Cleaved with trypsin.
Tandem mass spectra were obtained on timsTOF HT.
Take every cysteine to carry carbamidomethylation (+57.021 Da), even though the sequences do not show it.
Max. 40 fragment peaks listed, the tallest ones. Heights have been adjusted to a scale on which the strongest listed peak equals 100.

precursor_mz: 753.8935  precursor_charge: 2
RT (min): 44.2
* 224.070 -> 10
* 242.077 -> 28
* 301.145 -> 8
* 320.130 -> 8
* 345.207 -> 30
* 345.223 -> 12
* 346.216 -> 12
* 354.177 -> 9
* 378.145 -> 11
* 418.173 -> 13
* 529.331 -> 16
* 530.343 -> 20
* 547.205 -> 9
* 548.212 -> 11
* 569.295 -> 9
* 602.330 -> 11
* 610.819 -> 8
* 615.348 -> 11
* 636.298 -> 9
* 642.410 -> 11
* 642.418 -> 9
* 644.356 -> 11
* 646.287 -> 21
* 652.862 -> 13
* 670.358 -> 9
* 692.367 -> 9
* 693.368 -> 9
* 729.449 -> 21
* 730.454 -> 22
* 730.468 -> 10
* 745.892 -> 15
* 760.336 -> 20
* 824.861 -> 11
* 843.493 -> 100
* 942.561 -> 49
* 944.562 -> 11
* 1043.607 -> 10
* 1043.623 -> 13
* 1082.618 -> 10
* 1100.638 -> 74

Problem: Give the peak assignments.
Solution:
mz,ion
242.077,b3-H2O+
529.331,y5+
615.348,y12-H2O++
642.418,y6+
644.356,y13-NH3++
646.287,b7-H2O+
652.862,y13++
729.449,y7+
843.493,y8+
942.561,y9+
1043.607,y10+
1082.618,y11-H2O+
1100.638,y11+

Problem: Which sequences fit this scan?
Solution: DSGFGTVNSIAITPK, very high

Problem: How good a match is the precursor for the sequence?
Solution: Using the theoretical m/z of 753.8936, one obtains an error of -0.1 ppm.

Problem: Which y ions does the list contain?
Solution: y5, y6, y7, y8, y9, y10, y11 and y13.

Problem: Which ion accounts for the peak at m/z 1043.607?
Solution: m/z 1043.607 corresponds to y10+, i.e. the last 10 residues (TVNSIAITPK), charge 1+.